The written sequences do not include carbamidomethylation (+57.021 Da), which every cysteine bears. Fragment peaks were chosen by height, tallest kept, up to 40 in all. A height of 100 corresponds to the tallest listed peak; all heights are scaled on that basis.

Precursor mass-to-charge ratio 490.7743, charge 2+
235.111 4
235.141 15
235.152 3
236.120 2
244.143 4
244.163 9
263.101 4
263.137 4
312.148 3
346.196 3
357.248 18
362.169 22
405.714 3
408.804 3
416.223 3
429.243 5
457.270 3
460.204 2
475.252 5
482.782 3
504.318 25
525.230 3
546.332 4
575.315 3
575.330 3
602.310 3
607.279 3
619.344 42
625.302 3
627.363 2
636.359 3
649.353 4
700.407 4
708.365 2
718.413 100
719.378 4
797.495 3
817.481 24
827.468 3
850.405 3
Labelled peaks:
ion	m/z
y2 +PK	244.16
y3 +L	357.25
y4 +F	504.32
y5 +D	619.34
y6 +V	718.41
y7 +V	817.48
b2 +YV	263.14
y6-H2O	700.41
b6-H2O	719.38
a2	235.14
int. DF	263.10
int. VDF	362.17
int. VDFL	475.25
Sequences that fit:
- YVVDFLPK - 0.99
Modified residues: none
Chemical formula: C49H73N9O12
Monoisotopic mass: 979.5379 Da
Explained intensity: 77%
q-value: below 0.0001
Source protein: Nitrogen regulatory protein P-II (glnB, A0A0H3C8U4)
Precursor neutral mass: 979.534 Da
Peptide ends: one end was not made by the enzyme

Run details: The material is from Caulobacter vibrioides NA1000. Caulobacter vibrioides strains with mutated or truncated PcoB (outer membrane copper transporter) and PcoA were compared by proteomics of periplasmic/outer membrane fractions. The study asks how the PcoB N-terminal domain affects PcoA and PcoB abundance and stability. Recorded for this sample: strain: NA1000; medium: PYE. Proteolytic enzyme: trypsin. The data come from timsTOF Pro.